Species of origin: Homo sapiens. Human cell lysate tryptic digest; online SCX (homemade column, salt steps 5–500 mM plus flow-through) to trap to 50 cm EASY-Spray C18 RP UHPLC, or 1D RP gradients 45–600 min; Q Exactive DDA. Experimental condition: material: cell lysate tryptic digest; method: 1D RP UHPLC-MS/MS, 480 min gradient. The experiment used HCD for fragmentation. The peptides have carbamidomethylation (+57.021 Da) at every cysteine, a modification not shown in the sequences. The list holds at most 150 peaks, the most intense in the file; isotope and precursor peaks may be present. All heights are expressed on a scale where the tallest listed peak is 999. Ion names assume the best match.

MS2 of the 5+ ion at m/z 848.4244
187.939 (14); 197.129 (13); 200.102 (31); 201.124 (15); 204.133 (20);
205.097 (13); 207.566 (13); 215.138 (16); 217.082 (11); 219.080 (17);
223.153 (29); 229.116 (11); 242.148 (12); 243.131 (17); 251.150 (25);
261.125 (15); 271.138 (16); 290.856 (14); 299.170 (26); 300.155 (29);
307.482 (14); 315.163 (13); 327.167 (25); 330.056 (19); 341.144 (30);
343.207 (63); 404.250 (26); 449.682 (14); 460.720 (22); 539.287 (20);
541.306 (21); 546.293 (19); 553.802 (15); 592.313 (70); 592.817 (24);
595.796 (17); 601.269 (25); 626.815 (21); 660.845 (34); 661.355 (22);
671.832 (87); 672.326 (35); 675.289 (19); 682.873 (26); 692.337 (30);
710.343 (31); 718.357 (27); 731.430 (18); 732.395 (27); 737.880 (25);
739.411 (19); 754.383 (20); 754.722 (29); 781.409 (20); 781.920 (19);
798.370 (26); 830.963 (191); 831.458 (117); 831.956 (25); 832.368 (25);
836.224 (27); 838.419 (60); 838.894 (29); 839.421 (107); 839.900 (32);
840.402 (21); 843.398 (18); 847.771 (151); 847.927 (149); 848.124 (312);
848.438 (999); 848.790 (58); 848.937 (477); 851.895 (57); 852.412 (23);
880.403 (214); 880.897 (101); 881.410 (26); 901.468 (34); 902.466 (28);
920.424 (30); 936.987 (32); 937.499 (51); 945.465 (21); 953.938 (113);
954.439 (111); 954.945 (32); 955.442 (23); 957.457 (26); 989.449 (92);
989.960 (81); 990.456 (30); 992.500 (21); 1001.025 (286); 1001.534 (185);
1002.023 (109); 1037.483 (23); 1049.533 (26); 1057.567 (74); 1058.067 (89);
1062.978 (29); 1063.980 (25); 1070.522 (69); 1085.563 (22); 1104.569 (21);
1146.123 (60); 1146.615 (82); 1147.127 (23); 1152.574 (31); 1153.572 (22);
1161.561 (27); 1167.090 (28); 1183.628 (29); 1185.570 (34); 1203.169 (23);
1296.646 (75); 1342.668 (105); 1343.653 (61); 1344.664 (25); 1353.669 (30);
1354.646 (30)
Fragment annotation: int(VP) 197.129; b2 200.102; int(SL) 201.124; y2 204.133; int(FG) 205.097; int(SE) 217.082; int(M[+15.9949]A) 219.080; int(LH-CO) 223.153; int(QL) 242.148; int(LH) 251.150; int(LM[+15.9949]) 261.125; b3 271.138; int(PDQ) 341.144; y4 404.250; b6-H2O 539.287; y5 541.306; y12++ 671.832; b21+++ 754.383; b21+++ 13C 754.722; b15++ 781.409; b16++ 830.963; b16++ 13C 831.458; b16++ 13C2 831.956; y16-NH3++ 843.398; y16++ 851.895; y17++ 880.403; y17++ 13C 880.897; y8 901.468; y8 13C 902.466; b18++ 936.987; y18++ 953.938; y18++ 13C 954.439; y18++ 13C2 954.945; y18++ 13C3 955.442; y19++ 989.449; b19-NH3++ 992.500; b19++ 1001.025; b19++ 13C 1001.534; b20++ 1057.567; b20++ 13C 1058.067; y20++ 1062.978; y10 1085.563; y12 1342.668
ID: AQATGKPPQYIAVHVVPDQLM[+15.9949]AFGGSSEPCALCSLHSIGK
Posterior probability: 0.90
Mods: oxidation on M21
Share of listed intensity explained: 36%
Cleavages seen: 17 of 39
Protein: Macrophage migration inhibitory factor (MIF, P14174)
Location: 28-67
Protein's organism: Homo sapiens
Residues whose order the peaks leave open: A1-Q2, T4-V15, P17-D18, G25-E28, P29-C30, A31-L32, C33-L35, S37-I38, G39-K40